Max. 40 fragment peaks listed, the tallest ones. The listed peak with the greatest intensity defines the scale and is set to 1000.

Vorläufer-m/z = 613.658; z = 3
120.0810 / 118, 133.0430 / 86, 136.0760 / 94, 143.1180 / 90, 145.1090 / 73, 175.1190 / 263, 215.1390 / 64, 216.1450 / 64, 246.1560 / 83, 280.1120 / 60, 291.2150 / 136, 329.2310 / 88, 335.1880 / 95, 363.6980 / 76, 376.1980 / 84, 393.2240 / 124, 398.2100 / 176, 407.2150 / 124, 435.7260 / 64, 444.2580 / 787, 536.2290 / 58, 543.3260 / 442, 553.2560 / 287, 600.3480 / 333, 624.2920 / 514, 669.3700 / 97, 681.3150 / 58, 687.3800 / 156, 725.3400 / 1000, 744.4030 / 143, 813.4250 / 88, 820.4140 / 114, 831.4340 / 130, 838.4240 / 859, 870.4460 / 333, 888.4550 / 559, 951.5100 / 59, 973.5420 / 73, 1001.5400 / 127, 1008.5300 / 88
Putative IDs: {"(itraq4)-ALDVGSGSGILTAC(cam)FAR": "99%"}
Chemical formula: C76[13C]3H131N22[15N]O25S; Calculated monoisotopic mass: 1837.9478 Da; Intensity explained: 88%; Bond coverage: 16 of 16; Neutral mass: 1837.952 Da; Order not shown by the fragments: none
Ions assigned: imm(F) 120.08, imm(C(cam)) 133.04, cleaved tag 145.11, y1 175.12, int(LT) 215.14, b1 216.15, y2 246.16, b2 329.23, y3-NH3 376.20, y3 393.22, b3 444.26, y4-NH3 536.23, b4 543.33, y4 553.26, b5 600.35, y5 624.29, b6-H2O 669.37, b6 687.38, y6 725.34, b7 744.40, b8-H2O 813.43, y7-H2O 820.41, b8 831.43, y7 838.42, b9-H2O 870.45, b9 888.46, y8 951.51, a10 973.54, b10 1001.54, y9 1008.53

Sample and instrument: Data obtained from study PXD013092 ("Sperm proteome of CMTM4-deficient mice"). The sample derives from Mus musculus. Sample details: material: sperm; itraq mix: Cmtm4 knockout and wild type. Proteolysis: trypsin. Instrument: Q Exactive.